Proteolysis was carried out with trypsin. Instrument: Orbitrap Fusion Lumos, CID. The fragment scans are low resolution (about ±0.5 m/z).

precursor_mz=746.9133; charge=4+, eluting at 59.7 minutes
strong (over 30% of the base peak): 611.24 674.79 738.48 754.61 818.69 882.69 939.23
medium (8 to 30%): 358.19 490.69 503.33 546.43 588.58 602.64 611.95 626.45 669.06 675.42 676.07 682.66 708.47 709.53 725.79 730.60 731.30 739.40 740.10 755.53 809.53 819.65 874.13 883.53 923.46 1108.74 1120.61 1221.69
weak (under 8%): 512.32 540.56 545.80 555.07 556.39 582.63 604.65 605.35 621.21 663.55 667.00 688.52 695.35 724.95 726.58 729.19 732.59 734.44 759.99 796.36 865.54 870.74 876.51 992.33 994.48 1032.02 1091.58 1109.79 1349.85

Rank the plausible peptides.
[+229.1629]-QPGPVTNGQLQQPTTGAASGGYIK[+229.1629]R (99%)

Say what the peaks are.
[(358.19, "b1"), (503.33, "y13^3"), (512.32, "b3"), (626.45, "y16^3"), (669.06, "y17^3"), (675.42, "b11^2"), (708.47, "b5"), (709.53, "b5+i"), (730.60, "b12-H2O^2"), (754.61, "y13^2"), (809.53, "b6"), (818.69, "y14^2"), (865.54, "y5"), (882.69, "y15^2"), (923.46, "b7"), (939.23, "y16^2"), (1091.58, "b9-NH3"), (1108.74, "b9"), (1109.79, "b9+i"), (1221.69, "b10"), (1349.85, "b11")]

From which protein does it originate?
Synaptosomal-associated protein 23 (SNAP23, O00161), residues 118 to 142.

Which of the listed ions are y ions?
y5, y13, y14, y15, y16 and y17.

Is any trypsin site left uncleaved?
It contains 1, located after K24.

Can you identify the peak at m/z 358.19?
Identity of m/z 358.19: b1 - the first residue (Q), charge 1+.